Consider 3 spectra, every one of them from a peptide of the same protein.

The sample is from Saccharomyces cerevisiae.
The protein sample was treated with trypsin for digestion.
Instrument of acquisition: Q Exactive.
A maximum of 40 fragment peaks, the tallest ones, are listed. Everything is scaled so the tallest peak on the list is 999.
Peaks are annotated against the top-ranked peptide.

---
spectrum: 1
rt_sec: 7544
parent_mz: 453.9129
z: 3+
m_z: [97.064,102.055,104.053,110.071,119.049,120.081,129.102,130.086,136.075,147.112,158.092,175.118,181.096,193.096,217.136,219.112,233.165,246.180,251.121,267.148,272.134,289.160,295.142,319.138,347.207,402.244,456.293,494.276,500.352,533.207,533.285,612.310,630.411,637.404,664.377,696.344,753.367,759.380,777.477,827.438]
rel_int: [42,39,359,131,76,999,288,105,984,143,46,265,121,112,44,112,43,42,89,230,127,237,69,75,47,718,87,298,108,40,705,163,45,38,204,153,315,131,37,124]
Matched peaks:
ion	m/z
immonium F	120.081
immonium Y	136.075
y(3)	402.244
y(4)	533.285
immonium M	104.053
y(6)	753.367
b(4)	494.276
y(1)	175.118
y(2)	289.160
y(4)^2	267.148
b(6)	664.377
y(5)	696.344
y(2)-NH3	272.134
b(7)	827.438
internal AF	219.112
internal FF	295.142
b(3)	347.207
y(1)-NH3	158.092
Match: KAFFLGYMINR (confidence 0.99)

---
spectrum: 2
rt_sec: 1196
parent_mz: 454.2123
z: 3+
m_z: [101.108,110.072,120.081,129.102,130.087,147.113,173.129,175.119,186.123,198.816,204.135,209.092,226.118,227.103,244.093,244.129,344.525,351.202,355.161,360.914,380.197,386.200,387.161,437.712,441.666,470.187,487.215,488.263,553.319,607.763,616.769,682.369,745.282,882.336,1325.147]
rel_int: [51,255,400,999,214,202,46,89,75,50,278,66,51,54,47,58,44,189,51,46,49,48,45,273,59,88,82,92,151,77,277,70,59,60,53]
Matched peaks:
ion	m/z
y(1)-H2O	129.102
immonium F	120.081
y(2)	204.135
y(10)^2	616.769
y(7)^2	437.712
immonium H	110.072
y(1)-NH3	130.087
y(1)	147.113
y(3)	351.202
y(4)	488.263
b(4)-NH3	470.187
b(4)	487.215
b(10)^2	607.763
y(2)-H2O	186.123
b(2)	244.129
b(2)-NH3	227.103
b(3)-NH3	355.161
a(1)	101.108
b(2)-H2O	226.118
y(6)^2	380.197
internal DQ	244.093
internal DDR	387.161
Match: KDQDDRDHFGK (confidence 0.99)

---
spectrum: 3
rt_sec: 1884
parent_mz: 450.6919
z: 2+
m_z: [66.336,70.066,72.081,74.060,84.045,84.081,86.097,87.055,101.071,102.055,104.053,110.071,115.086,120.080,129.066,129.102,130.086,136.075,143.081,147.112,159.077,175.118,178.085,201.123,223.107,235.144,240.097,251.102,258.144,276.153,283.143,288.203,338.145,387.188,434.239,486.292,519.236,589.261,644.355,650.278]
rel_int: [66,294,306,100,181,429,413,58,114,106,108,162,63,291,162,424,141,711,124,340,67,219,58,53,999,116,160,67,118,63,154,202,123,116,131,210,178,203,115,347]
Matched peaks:
ion	m/z
a(2)	223.107
immonium Y	136.075
immonium K-NH3	84.081
y(1)-H2O	129.102
y(5)	650.278
y(1)	147.112
immonium E-H2O	84.045
y(4)	519.236
y(1)-NH3	130.086
y(2)-H2O	258.144
y(3)-NH3	387.188
immonium Q	101.071
immonium M	104.053
immonium E	102.055
b(2)	251.102
y(2)	276.153
Match: SYMDQEK (confidence 0.95)

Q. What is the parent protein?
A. DNA-directed RNA polymerase II subunit RPB2 (RPB2, P08518).

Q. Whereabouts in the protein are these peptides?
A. KAFFLGYMINR (374-384), KDQDDRDHFGK (393-403), SYMDQEK (858-864).

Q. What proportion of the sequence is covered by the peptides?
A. They cover 2% of the protein, 29 of its 1224 residues.